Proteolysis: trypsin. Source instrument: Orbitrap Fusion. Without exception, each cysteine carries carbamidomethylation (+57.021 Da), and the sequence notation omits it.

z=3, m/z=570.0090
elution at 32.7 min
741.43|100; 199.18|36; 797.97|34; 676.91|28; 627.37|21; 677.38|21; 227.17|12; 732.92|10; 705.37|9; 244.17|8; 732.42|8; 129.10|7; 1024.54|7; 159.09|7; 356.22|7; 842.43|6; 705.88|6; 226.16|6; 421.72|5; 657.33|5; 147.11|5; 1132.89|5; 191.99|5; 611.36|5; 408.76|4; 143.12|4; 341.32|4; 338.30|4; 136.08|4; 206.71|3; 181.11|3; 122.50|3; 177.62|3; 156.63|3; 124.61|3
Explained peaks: 129.10 -> y1-H2O; 147.11 -> y1; 199.18 -> a2; 227.17 -> b2; 356.22 -> b3; 627.37 -> y11²⁺; 676.91 -> y12²⁺; 732.42 -> y13-H2O²⁺; 732.92 -> y13-NH3²⁺; 741.43 -> y13²⁺; 797.97 -> y14²⁺
Leading candidate: LLEVLSGERLPRPTK
Certainty: high
Modified residues: none | Precursor mass error: +0.5 ppm | Intensity explained: 67% | Measured neutral mass: 1707.005 Da | Residues whose order the peaks leave open: L5-T14